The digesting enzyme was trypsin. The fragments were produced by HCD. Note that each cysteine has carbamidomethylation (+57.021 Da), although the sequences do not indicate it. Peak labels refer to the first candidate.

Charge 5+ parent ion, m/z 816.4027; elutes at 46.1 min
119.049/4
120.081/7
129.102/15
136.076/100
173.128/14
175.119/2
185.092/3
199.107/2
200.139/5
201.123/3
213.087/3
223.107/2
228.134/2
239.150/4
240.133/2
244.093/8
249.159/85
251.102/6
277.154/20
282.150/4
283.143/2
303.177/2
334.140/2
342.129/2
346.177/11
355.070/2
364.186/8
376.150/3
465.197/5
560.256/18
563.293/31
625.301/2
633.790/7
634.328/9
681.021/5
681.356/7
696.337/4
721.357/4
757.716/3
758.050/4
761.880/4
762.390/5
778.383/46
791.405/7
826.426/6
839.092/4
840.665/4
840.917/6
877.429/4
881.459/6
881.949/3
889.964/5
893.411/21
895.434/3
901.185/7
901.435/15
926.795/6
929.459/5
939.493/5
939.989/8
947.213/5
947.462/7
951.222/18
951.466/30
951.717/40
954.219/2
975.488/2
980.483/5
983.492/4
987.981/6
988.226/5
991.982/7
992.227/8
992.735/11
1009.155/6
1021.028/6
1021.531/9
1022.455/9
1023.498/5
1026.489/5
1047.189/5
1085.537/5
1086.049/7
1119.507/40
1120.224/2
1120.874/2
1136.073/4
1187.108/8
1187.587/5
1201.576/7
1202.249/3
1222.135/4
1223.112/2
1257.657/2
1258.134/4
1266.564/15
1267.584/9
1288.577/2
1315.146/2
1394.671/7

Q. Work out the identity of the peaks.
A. 120.081: imm. F | 136.076: imm. Y | 173.128: internal-SL-CO | 175.119: y1 | 200.139: internal-AK | 201.123: internal-SL | 223.107: internal-YS-CO | 228.134: internal-LN | 244.093: internal-NE | 249.159: a2 | 251.102: internal-YS | 277.154: b2 | 282.150: y5++ | 303.177: y3 | 334.140: internal-FDA | 342.129: internal-PED | 346.177: b3-H2O | 364.186: b3 | 560.256: y11++ | 563.293: y5 | 633.790: y12++ | 634.328: y6 | 681.021: y18+++ | 681.356: y18+++ 13C | 721.357: y7 | 757.716: y20+++ | 758.050: y20+++ 13C | 761.880: y14++ | 778.383: y8 | 791.405: y21+++ | 881.459: y16-NH3++ | 889.964: y16++ | 893.411: y9 | 895.434: b23+++ | 939.493: y17++ | 939.989: y17++ 13C | 980.483: y26+++ | 1021.028: y18++ | 1021.531: y18++ 13C | 1022.455: y10 | 1085.537: y19++ | 1119.507: y11 | 1120.224: y30+++ | 1136.073: y20++ | 1266.564: y12 | 1315.146: y24++ | 1394.671: y13

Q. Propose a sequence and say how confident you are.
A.
  IYSLNEGYAKYFDAATTEYVQKKKFPEDGSAPYGAR, high

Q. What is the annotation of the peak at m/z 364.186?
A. Assignment for m/z 364.186: b3, i.e. the first 3 residues (IYS), charge 1+.

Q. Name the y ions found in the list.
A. y1, y3, y5, y6, y7, y8, y9, y10, y11, y12, y13, y14, y16, y17, y18, y19, y20, y21, y24, y26 and y30.